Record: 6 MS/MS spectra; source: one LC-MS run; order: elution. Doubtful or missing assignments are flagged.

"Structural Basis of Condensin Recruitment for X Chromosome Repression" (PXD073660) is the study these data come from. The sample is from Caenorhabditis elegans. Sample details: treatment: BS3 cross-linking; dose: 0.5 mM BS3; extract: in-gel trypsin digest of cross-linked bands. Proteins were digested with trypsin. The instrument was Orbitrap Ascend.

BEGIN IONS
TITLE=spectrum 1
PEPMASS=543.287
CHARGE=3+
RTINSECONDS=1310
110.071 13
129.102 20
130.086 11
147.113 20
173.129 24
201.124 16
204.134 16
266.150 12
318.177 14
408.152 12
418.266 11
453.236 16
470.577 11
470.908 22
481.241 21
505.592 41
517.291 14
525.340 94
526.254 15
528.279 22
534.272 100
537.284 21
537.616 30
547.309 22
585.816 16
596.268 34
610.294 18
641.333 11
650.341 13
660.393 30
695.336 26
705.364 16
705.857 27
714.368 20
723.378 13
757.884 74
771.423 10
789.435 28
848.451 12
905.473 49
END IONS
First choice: no confident match
Precursor neutral mass: 1626.839 Da

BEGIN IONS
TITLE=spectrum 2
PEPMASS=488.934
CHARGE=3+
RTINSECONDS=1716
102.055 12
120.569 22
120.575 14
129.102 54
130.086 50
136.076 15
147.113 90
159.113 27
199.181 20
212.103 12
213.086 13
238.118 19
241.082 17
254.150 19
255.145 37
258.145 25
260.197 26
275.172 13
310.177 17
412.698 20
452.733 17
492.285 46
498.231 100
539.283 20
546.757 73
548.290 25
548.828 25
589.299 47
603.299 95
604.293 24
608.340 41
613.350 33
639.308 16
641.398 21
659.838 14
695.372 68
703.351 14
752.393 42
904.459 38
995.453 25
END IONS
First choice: QEE[Dehydrated]IRADNGPIIK
Match confidence: 45%
Lower-ranked matches: QE[Dehydrated]EIRADNGPIIK [40%]
The fragments leave the site open.
Source protein: Chromosome condensation protein dpy-27 (dpy-27, P48996) | Protein positions: 811-823 | Precursor neutral mass: 1463.780 Da
Marked peaks for the first candidate: 102.055 (immonium E), 129.102 (y1-H2O), 130.086 (y1-NH3), 147.113 (y1), 241.082 (b2-NH3), 260.197 (y2), 412.698 (b7^2), 492.285 (y9^2), 498.231 (b9^2), 546.757 (b10^2), 548.828 (y10^2), 603.299 (b11^2), 641.398 (y6), 659.838 (b12^2), 995.453 (b9)

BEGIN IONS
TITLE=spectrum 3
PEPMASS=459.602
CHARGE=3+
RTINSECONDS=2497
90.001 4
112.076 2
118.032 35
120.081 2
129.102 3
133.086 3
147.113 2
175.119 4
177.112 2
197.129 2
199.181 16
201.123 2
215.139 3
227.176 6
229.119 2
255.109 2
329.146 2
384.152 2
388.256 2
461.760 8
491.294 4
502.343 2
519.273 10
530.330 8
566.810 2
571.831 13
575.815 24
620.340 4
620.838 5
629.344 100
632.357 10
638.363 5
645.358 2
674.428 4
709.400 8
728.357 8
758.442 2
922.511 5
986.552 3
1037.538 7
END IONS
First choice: ILIDGK[Formyl]AFTSRK
Match confidence: 90%
Lower-ranked matches: none
Mods: formylation on K6 | Calculated monoisotopic mass: 1375.7823 Da | Source protein: Mitotic chromosome and X-chromosome-associated protein mix-1 (mix-1, Q09591) | Protein positions: 569-580 | Precursor neutral mass: 1375.784 Da | Order not shown by the fragments: G5-K6, T9-R11
Marked peaks: 120.081 (immonium F), 129.102 (y1-H2O), 147.113 (y1), 199.181 (a2), 227.176 (b2), 329.146 (internal DGK[Formyl]), 461.760 (y8^2), 491.294 (y4), 519.273 (y9^2), 566.810 (y10-H2O^2), 575.815 (y10^2), 632.357 (y11^2), 638.363 (y5), 709.400 (y6), 922.511 (y8), 1037.538 (y9)

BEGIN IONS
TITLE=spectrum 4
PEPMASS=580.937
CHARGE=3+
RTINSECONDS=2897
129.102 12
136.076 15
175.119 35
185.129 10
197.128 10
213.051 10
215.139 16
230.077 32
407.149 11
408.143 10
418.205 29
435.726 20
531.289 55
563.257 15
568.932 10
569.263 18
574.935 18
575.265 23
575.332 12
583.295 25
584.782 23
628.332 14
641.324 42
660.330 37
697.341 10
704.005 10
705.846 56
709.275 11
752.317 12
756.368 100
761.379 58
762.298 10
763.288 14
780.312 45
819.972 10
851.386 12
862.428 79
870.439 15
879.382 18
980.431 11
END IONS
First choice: no reliable match
Precursor neutral mass: 1739.789 Da

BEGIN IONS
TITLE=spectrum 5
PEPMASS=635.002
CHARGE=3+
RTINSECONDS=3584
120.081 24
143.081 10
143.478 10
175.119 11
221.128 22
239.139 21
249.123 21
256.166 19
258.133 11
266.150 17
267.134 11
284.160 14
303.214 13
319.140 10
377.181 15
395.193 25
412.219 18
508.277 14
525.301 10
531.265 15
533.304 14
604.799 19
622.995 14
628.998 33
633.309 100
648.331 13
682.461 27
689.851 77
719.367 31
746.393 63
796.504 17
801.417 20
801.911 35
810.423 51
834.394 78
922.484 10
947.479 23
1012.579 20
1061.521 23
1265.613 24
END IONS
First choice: [Acetyl]-QLQLLGFNIDADTEKR
Match confidence: 35%
Lower-ranked matches: none
Precursor neutral mass: 1901.984 Da
Marked peaks: 120.081 (immonium F), 143.081 (a1), 175.119 (y1), 256.166 (a2), 266.150 (b2-H2O), 267.134 (b2-NH3), 284.160 (b2), 303.214 (y2), 319.140 (internal GFN), 395.193 (b3-NH3), 412.219 (b3), 508.277 (b4-NH3), 525.301 (b4), 531.265 (y9^2), 533.304 (y4), 604.799 (y10^2), 628.998 (p-H2O^3), 633.309 (y11^2), 648.331 (y5), 689.851 (y12^2), 719.367 (y6), 746.393 (y13^2), 801.417 (y14-H2O^2), 801.911 (y14-NH3^2), 810.423 (y14^2), 834.394 (y7), 947.479 (y8), 1061.521 (y9), 1265.613 (y11)

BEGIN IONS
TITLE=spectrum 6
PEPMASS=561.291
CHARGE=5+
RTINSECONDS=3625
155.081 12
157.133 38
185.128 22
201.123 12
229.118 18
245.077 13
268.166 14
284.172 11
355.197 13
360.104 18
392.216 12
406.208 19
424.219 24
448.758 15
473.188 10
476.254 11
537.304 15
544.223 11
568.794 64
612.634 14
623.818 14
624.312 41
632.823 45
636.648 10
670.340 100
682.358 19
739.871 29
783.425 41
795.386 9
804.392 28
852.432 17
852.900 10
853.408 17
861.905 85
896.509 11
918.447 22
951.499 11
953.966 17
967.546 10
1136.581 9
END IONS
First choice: [Delta:H(2)C(2)]-AGLSSIDLLALDEDVQGQVSESHKHK
Match confidence: 85%
Lower-ranked matches: none
Mods: an acetaldehyde adduct on the N-terminus | Calculated monoisotopic mass: 2801.4196 Da | Source protein: Zinc finger protein sdc-3 (sdc-3, P34706) | Protein positions: 2054-2079 | Precursor neutral mass: 2801.419 Da | Order not shown by the fragments: A1-G2, S5-D7, G17-Q18, S20-K24, H25-K26
Marked peaks: 155.081 (b2), 157.133 (internal LA-CO), 185.128 (internal LA), 201.123 (internal LS), 229.118 (internal ID), 245.077 (internal DE), 268.166 (b3), 284.172 (y2), 355.197 (b4), 360.104 (internal DED), 424.219 (b5-H2O), 473.188 (internal LDED), 476.254 (y8^2), 537.304 (b6-H2O), 568.794 (y10^2), 612.634 (y16^3), 623.818 (y11-H2O^2), 624.312 (y11-NH3^2), 632.823 (y11^2), 670.340 (b7), 682.358 (y12^2), 739.871 (y13^2), 783.425 (b8), 795.386 (y14-H2O^2), 804.392 (y14^2), 852.432 (y7), 852.900 (y15-H2O^2), 853.408 (y15-H2O^2 M+1), 861.905 (y15^2), 896.509 (b9), 918.447 (y16^2), 951.499 (y8), 953.966 (y17^2), 967.546 (b10), 1136.581 (y10)